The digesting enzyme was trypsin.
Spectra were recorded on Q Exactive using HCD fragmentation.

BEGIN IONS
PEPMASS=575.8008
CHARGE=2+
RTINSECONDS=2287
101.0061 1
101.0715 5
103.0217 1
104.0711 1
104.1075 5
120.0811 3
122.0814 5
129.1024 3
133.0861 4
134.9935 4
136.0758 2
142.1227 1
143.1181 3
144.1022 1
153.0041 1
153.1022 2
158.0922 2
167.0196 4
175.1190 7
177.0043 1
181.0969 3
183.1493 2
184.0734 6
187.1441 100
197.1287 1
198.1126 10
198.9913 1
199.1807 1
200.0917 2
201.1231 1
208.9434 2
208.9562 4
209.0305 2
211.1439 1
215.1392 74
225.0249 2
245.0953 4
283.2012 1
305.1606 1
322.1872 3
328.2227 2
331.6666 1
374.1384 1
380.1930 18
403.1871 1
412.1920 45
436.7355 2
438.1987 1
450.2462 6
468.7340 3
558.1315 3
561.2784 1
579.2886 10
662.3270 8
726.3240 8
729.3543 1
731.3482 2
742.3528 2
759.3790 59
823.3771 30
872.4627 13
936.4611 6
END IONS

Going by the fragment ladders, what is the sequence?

The uncharged mass of the precursor at m/z 575.8008 (2+) is 1149.587 Da.

y series from the C-terminal end, starting value H2O + H+ (19.018):
y1 175.1190: +156.1012 = R
y2 322.1872: +147.0682 = F
y3 450.2462: +128.0590 = Q
y4 579.2886: +129.0424 = E
y5 726.3240: +147.0354 = M(+15.99)
y6 823.3771: +97.0531 = P
y7 936.4611: +113.0840 = L/I
Going from the last y ion to the whole peptide (MH+): 214.13 = possibly L/I + T

The b series goes from the N-terminus, and its starting value is a proton (1.007):
b2 215.1392: +214.1319 = possibly L/I + T
b3 328.2227: +113.0835 = L/I

What the steps support is (214.1319 Da)LPM[Oxidation]EQFR; they leave the rest open. Leu and Ile weigh the same, so both are written L.

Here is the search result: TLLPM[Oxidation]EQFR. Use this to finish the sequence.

The gap of 214.1319 is TL, calculated 214.132.
Calculated mass 1149.585 Da; observed 1149.587 Da.

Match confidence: 0.99
Matched peaks:
187.1441,a2
215.1392,b2
759.3790,y6-CH4SO
412.1920,y6²⁺
823.3771,y6
380.1930,y6-CH4SO²⁺
872.4627,y7-CH4SO
579.2886,y4
726.3240,y5
662.3270,y5-CH4SO
175.1190,y1
936.4611,y7
450.2462,y3
101.0715,Q immonium
245.0953,int. PM[Oxidation]
120.0811,F immonium
322.1872,y2
468.7340,y7²⁺
328.2227,b3
436.7355,y7-CH4SO²⁺
183.1493,int. LP-CO
158.0922,y1-NH3
374.1384,int. PM[Oxidation]E
561.2784,y4-H2O
403.1871,y6-H2O²⁺
211.1439,int. LP
305.1606,y2-NH3
197.1287,b2-H2O